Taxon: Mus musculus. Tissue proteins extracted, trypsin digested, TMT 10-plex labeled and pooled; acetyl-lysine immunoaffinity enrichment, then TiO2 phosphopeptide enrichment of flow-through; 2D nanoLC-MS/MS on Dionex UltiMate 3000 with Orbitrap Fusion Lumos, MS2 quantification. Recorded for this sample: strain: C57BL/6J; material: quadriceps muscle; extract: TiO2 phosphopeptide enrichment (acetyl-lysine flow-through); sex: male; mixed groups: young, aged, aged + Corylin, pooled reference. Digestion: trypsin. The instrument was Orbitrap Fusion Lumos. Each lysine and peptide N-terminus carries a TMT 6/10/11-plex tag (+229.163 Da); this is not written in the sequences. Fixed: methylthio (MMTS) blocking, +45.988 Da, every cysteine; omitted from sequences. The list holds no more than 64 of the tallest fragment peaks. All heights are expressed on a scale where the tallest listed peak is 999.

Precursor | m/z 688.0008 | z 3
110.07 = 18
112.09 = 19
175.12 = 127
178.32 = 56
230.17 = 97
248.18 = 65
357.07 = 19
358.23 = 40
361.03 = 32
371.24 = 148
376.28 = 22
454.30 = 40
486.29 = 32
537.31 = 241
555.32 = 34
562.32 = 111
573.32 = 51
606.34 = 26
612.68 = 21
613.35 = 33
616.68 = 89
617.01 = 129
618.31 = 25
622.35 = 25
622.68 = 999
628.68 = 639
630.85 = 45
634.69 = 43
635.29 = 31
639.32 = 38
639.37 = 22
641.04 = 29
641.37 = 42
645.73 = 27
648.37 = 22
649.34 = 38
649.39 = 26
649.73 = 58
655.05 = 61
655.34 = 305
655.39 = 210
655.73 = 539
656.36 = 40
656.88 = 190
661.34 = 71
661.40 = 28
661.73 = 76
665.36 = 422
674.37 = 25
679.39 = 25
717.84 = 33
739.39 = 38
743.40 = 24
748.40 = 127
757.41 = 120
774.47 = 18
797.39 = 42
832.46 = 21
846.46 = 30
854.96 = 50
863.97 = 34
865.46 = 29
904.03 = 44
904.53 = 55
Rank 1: QQSPSPIRHS[Phospho]PS[Phospho]PVR - confident
Mods: phosphorylation on S10 and phosphorylation on S12
Calculated monoisotopic mass: 2060.9761 Da
Mass error: +2.2 ppm
Intensity explained: 31%
Source protein: Titin (Ttn, A2ASS6)
Position in protein: 279-293
Species: Mus musculus
Fragment matches:
ion	m/z
b10-H3PO4++	665.36
p-H3PO4+++	655.34
y5-H3PO4	537.31
y3	371.24
y1	175.12
b5	757.41
b8++	562.32
cleaved tag	230.17
b3	573.32
b9++	630.85
b12-H3PO4++	797.39
b1	358.23
b5-H2O	739.39
b2	486.29
y5	635.29
b9-NH3++	622.35
imm(R-NH3)	112.09
imm(H)	110.07